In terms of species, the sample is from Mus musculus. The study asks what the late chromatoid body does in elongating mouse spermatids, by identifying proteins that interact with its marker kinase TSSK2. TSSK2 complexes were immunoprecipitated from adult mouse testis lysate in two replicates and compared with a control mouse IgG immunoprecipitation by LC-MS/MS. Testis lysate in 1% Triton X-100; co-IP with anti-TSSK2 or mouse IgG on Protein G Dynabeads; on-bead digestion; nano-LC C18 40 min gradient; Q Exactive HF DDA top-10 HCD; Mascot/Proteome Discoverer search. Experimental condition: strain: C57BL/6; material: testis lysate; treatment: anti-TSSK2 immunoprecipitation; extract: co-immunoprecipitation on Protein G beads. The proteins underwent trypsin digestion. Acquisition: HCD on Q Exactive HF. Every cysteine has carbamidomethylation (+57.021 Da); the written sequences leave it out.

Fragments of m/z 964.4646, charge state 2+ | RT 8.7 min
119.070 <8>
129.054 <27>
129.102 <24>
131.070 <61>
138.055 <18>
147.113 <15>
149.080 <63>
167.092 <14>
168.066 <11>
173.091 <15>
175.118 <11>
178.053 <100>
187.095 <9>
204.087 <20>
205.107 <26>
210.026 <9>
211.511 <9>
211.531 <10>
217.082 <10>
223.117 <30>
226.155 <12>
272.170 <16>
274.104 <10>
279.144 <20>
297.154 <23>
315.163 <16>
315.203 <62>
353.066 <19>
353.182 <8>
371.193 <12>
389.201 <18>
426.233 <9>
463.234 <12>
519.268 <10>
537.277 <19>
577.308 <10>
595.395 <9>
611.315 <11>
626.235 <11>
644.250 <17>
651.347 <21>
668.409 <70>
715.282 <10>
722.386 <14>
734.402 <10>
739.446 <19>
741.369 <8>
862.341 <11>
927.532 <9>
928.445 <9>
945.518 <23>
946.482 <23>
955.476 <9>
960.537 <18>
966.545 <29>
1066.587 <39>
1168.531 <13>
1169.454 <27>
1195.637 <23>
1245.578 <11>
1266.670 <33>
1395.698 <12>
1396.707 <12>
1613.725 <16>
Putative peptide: TASEGSEAETPEAPKQPAK
Assignment confidence: confident
Other possibilities: none
Mods: none | Chemical formula: C80H130N22O33 | Precursor mass error: -1.3 ppm | Share of listed intensity explained: 34% | Protein's organism: Mus musculus | Observed mass: 1926.915 Da | Order not shown by the fragments: T1-A2, S3-S6, T10-E12, P14-Q16, P17-A18
Assigned peaks: 129.102 = y(1)-H2O | 147.113 = y(1) | 173.091 = b(2) | 274.104 = internal-SEG | 297.154 = internal-QPA | 315.203 = y(3) | 426.233 = y(4)-NH3 | 644.250 = b(7)-H2O | 651.347 = internal-PEAPKQ | 668.409 = y(6) | 715.282 = b(8)-H2O | 739.446 = y(7) | 862.341 = b(9) | 1066.587 = y(10) | 1195.637 = y(11) | 1266.670 = y(12) | 1395.698 = y(13) | 1396.707 = y(13) 13C | 1613.725 = b(16)